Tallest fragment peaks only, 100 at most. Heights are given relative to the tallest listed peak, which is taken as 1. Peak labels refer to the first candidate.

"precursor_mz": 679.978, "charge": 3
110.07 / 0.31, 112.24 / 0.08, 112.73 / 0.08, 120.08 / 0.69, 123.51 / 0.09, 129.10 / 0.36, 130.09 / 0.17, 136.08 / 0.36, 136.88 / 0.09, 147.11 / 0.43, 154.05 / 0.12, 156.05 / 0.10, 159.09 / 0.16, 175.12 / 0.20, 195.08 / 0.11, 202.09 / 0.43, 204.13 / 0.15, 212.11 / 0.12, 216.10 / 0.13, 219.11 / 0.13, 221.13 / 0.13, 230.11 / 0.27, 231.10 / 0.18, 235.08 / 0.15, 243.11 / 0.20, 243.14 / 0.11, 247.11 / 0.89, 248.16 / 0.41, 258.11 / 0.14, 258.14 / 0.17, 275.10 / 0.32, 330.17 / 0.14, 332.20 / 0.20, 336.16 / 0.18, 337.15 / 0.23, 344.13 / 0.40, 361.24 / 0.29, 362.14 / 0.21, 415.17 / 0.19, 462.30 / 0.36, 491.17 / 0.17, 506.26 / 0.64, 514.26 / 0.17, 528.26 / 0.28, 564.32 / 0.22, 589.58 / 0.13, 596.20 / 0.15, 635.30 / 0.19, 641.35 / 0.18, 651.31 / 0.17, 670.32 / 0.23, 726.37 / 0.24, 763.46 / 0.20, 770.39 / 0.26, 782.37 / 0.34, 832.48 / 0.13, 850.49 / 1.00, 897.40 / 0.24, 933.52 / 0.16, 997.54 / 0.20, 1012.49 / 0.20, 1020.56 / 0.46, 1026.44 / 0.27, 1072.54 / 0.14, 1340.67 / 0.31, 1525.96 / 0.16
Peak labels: immonium F at 120.08; y6 at 506.26; y1 at 147.11; y1-H2O at 129.10; immonium Y at 136.08; y8 at 782.37; immonium H at 110.07; b4 at 528.26; y10 at 1026.44; b6 at 770.39; y9 at 897.40; y4 at 332.20; b9 at 1012.49; internal GGQ at 243.11; b3 at 415.17; y7 at 635.30; b5 at 641.35; y1-NH3 at 130.09; y3-NH3 at 258.14; y2 at 204.13; internal SGA at 216.10
Call: YHNLLEGGQEDFESSGAGK
Confidence: very strong, 99%
Next best: -
Mods: none; Chemical formula: C87H128N24O33; Calculated mass: 2036.9076 Da; Bonds covered: 12 of 18; Protein match: Keratin, type I cytoskeletal 9 (KRT9, P35527); Protein's organism: Homo sapiens; Precursor neutral mass: 2036.912 Da; Stretches of unproven order: Y1-N3, G7-Q9, G16-A17

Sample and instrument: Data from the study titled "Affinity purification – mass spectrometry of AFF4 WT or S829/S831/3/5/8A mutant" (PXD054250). Organism of origin: Homo sapiens. Sample conditions: strain: HEK293T; material: cells; treatment: insulin; dose: 100 nM; time: 30 min; extract: anti-FLAG immunoprecipitation. Digest: trypsin. These spectra were measured on Orbitrap Fusion Lumos. Processing: isotope clusters collapsed and converted to charge 1; other peaks left as measured.